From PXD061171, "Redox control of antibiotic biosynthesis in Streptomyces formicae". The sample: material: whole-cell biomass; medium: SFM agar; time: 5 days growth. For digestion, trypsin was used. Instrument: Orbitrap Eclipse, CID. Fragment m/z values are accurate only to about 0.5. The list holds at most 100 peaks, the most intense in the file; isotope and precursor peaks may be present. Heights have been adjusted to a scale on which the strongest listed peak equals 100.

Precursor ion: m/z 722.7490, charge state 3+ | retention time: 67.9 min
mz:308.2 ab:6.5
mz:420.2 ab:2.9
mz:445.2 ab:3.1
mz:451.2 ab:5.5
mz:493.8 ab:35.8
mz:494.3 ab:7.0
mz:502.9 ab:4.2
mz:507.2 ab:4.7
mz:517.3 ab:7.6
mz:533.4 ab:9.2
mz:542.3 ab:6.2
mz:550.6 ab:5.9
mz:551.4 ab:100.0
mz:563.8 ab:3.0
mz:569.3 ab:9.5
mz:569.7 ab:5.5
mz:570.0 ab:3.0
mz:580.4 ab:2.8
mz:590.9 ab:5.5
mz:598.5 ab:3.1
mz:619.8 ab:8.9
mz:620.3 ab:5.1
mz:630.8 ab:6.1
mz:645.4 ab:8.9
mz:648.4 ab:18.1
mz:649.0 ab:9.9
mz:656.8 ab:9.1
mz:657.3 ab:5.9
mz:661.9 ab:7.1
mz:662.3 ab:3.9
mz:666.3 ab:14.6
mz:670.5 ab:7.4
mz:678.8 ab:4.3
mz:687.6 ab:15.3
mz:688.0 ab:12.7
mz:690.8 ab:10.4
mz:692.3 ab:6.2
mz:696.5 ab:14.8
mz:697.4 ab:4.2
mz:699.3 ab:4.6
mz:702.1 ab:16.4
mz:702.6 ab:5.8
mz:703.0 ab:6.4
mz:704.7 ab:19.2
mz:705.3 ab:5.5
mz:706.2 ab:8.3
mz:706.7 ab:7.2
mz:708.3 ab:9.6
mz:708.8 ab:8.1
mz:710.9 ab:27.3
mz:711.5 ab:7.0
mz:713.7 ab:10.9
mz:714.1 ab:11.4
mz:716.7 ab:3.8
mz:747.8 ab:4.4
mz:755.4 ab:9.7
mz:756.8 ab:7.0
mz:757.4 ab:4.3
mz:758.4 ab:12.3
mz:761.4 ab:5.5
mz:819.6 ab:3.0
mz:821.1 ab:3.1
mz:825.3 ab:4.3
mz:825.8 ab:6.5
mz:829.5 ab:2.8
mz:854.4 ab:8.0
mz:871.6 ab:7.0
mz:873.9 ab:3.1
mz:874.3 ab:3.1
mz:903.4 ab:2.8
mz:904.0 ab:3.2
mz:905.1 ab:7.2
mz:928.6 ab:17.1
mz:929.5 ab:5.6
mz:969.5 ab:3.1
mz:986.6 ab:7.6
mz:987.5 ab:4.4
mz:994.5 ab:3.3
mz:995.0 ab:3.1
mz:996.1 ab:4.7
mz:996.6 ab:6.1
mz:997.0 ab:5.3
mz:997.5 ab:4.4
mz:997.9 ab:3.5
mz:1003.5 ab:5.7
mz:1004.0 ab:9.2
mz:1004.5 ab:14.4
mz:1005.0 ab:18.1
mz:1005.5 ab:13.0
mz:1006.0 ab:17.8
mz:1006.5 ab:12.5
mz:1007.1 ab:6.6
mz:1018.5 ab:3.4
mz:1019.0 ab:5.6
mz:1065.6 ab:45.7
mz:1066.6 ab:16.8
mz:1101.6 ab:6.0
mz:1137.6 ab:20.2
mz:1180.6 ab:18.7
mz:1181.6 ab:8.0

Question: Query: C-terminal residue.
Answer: R, arginine.

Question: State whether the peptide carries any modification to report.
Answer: Reportable modification: yes; a TMTpro tag on the N-terminus.

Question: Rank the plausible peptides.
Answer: (tmtpro)-RLPVTDDHGLLQGVVSR
Est. probability: 99%
Not ruled out: none

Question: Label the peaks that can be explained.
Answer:
b6^2: 493.8
y5: 517.3
y10^2: 533.4
b7^2: 551.4
b8^2: 619.8
y6: 645.4
y12^2 or b9^2: 648.4
b10^2: 704.7
y7: 758.4
y9: 928.6
y9 13C: 929.5
b6: 986.6
b6 13C: 987.5
y10: 1065.6
y10 13C: 1066.6
b7: 1101.6
y11: 1180.6
y11 13C: 1181.6

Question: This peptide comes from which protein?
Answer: Inosine-5'-monophosphate dehydrogenase (KY5_7226, A0A291QL94), residues 120 to 136.

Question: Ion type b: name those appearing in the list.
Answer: b6, b7, b8 and b10.

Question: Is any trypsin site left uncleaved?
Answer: Missed after R1; count 1.

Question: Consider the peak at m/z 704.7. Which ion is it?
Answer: That peak, m/z 704.7, is b10^2: the first 10 residues (RLPVTDDHGL), charge 2+.